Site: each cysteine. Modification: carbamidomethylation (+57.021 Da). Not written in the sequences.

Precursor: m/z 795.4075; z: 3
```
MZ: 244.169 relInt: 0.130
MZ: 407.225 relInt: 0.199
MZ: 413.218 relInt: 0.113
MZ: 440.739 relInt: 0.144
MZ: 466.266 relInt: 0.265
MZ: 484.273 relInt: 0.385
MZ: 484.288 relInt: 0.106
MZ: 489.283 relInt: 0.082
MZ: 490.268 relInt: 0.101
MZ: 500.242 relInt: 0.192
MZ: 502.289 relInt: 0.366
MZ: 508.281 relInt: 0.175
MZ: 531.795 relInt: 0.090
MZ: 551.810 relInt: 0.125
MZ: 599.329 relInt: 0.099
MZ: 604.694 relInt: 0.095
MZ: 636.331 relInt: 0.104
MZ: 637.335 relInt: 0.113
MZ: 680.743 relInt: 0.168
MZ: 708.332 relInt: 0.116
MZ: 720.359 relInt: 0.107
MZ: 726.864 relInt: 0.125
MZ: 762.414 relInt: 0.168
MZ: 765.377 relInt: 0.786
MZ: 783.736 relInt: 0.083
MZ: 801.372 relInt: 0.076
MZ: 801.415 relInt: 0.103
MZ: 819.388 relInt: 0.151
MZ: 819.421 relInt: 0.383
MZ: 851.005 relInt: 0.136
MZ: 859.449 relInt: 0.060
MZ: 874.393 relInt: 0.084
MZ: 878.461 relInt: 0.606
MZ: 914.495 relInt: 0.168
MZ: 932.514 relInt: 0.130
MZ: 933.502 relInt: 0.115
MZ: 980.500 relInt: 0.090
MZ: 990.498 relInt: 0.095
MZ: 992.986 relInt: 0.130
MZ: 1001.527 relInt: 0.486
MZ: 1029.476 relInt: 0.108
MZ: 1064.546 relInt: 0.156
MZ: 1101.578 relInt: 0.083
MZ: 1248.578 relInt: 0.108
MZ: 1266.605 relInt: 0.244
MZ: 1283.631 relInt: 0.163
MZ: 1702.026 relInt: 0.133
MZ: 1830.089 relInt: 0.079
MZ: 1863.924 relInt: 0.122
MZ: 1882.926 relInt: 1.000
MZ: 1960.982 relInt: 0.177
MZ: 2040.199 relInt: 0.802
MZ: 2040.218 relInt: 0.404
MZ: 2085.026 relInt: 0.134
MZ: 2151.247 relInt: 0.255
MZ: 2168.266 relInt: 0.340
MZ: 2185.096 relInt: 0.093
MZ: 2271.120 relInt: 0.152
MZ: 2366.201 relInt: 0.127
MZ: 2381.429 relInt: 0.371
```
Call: LSVTTPYGISVSDWIEQTYPK
Estimated confidence: 99%
Formula: C110H166N24O35 | Precursor mass error: +2.5 ppm | Neutral mass: 2383.201 Da | Cleavage: one end was not made by the enzyme
Peak identities:
```
MZ: 244.169 relInt: 0.130 id: y2
MZ: 407.225 relInt: 0.199 id: y3
MZ: 413.218 relInt: 0.113 id: none
MZ: 440.739 relInt: 0.144 id: none
MZ: 466.266 relInt: 0.265 id: none
MZ: 484.273 relInt: 0.385 id: b5-H2O
MZ: 484.288 relInt: 0.106 id: none
MZ: 489.283 relInt: 0.082 id: none
MZ: 490.268 relInt: 0.101 id: y4-H2O
MZ: 500.242 relInt: 0.192 id: none
MZ: 502.289 relInt: 0.366 id: b5
MZ: 508.281 relInt: 0.175 id: y4
MZ: 531.795 relInt: 0.090 id: none
MZ: 551.810 relInt: 0.125 id: none
MZ: 599.329 relInt: 0.099 id: b6
MZ: 604.694 relInt: 0.095 id: none
MZ: 636.331 relInt: 0.104 id: y5
MZ: 637.335 relInt: 0.113 id: none
MZ: 680.743 relInt: 0.168 id: none
MZ: 708.332 relInt: 0.116 id: none
MZ: 720.359 relInt: 0.107 id: none
MZ: 726.864 relInt: 0.125 id: y12++
MZ: 762.414 relInt: 0.168 id: b7
MZ: 765.377 relInt: 0.786 id: y6
MZ: 783.736 relInt: 0.083 id: none
MZ: 801.372 relInt: 0.076 id: none
MZ: 801.415 relInt: 0.103 id: b8-H2O
MZ: 819.388 relInt: 0.151 id: none
MZ: 819.421 relInt: 0.383 id: b8
MZ: 851.005 relInt: 0.136 id: none
MZ: 859.449 relInt: 0.060 id: none
MZ: 874.393 relInt: 0.084 id: none
MZ: 878.461 relInt: 0.606 id: y7
MZ: 914.495 relInt: 0.168 id: b9-H2O
MZ: 932.514 relInt: 0.130 id: b9
MZ: 933.502 relInt: 0.115 id: none
MZ: 980.500 relInt: 0.090 id: none
MZ: 990.498 relInt: 0.095 id: none
MZ: 992.986 relInt: 0.130 id: none
MZ: 1001.527 relInt: 0.486 id: b10-H2O
MZ: 1029.476 relInt: 0.108 id: none
MZ: 1064.546 relInt: 0.156 id: y8
MZ: 1101.578 relInt: 0.083 id: none
MZ: 1248.578 relInt: 0.108 id: y10-H2O
MZ: 1266.605 relInt: 0.244 id: y10
MZ: 1283.631 relInt: 0.163 id: none
MZ: 1702.026 relInt: 0.133 id: none
MZ: 1830.089 relInt: 0.079 id: none
MZ: 1863.924 relInt: 0.122 id: none
MZ: 1882.926 relInt: 1.000 id: y16
MZ: 1960.982 relInt: 0.177 id: b18-NH3
MZ: 2040.199 relInt: 0.802 id: none
MZ: 2040.218 relInt: 0.404 id: none
MZ: 2085.026 relInt: 0.134 id: y18
MZ: 2151.247 relInt: 0.255 id: none
MZ: 2168.266 relInt: 0.340 id: none
MZ: 2185.096 relInt: 0.093 id: none
MZ: 2271.120 relInt: 0.152 id: y20
MZ: 2366.201 relInt: 0.127 id: none
MZ: 2381.429 relInt: 0.371 id: none
```

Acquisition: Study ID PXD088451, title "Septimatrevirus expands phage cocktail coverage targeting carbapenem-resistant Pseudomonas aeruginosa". Peptides were produced with trypsin as the protease. Tandem mass spectra were obtained on timsTOF HT.